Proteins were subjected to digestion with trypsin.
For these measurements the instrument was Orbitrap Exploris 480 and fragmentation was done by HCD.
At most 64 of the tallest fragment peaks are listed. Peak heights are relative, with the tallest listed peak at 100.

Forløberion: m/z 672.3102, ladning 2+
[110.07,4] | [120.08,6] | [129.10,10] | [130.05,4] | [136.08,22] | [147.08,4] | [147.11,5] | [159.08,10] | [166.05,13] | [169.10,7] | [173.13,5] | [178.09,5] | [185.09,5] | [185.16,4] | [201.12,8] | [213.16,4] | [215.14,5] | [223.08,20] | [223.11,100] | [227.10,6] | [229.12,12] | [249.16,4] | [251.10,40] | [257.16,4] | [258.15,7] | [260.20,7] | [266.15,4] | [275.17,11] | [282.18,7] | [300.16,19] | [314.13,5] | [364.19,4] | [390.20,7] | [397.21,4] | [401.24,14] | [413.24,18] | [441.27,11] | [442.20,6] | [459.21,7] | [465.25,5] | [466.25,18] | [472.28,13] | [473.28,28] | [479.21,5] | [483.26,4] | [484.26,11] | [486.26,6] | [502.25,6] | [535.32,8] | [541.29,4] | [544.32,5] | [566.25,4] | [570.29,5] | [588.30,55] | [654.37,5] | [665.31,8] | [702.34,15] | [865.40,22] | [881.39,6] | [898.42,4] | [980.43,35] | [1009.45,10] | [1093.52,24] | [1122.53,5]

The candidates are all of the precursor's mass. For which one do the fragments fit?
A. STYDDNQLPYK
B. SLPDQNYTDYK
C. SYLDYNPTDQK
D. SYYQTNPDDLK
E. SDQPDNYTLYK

C, i.e. SYLDYNPTDQK.

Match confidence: high
Peak labels: 147.11 y1; 275.17 y2; 390.20 y3; 588.30 y5; 702.34 y6; 865.40 y7; 980.43 y8; 1093.52 y9; 251.10 b2; 364.19 b3; 479.21 b4; 129.10 y1-H2O; 257.16 y2-H2O; 258.15 y2-NH3; 570.29 y5-H2O; 223.11 a2; 201.12 int LD-CO; 229.12 int LD; 314.13 int PTD; 136.08 imm. Y